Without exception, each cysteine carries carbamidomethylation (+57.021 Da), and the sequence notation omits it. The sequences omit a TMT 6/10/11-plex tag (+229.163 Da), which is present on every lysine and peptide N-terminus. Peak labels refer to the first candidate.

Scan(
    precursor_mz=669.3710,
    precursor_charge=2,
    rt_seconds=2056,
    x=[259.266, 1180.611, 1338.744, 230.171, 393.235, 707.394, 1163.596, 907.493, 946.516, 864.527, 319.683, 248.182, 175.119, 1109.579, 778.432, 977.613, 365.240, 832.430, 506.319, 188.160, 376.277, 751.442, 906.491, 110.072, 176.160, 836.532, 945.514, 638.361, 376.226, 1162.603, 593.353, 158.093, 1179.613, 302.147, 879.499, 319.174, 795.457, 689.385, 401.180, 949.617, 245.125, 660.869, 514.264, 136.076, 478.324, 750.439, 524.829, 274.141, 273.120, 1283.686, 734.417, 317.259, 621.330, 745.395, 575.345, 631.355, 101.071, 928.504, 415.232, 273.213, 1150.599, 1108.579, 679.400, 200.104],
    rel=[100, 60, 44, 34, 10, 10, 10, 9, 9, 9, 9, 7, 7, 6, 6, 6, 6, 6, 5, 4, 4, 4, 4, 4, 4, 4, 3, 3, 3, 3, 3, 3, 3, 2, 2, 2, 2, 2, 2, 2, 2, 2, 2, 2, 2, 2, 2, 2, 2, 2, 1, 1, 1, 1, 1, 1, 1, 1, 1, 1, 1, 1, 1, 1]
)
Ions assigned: 101.071 -> imm(Q) | 136.076 -> imm(Y) | 158.093 -> y1-NH3 | 175.119 -> y1 | 230.171 -> tag ion | 245.125 -> y2-NH3 | 302.147 -> y3-NH3 | 319.174 -> y3 | 365.240 -> a1 | 393.235 -> b1 | 415.232 -> y4-NH3 | 478.324 -> a2 | 506.319 -> b2 | 575.345 -> b3-H2O | 593.353 -> b3 | 631.355 -> y6 | 679.400 -> a4 | 689.385 -> b4-H2O | 707.394 -> b4 | 745.395 -> y7 | 750.439 -> a5 | 778.432 -> b5 | 832.430 -> y8 | 906.491 -> b6 | 945.514 -> y9
Candidates, best first:
* YISNAQIGSR [99%]
Modified residues: only the fixed ones
Formula: C55[13C]4H97N16[15N]O18
Theoretical neutral mass: 1336.7302 Da
Explained intensity: 26%
Cleavages seen: 8 of 9
Protein match: Uncharacterized protein YpuA (ypuA, P31847)
Protein's organism: Bacillus subtilis
Neutral mass: 1336.727 Da

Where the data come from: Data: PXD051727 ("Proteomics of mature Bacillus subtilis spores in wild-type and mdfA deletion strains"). The sample analysed here came from Bacillus subtilis PY79. Recorded for this sample: strain: PY79; material: mature spores; extract: high pH reversed-phase peptide fraction; fraction: 4. Proteolysis: trypsin. MS instrument: Orbitrap Fusion.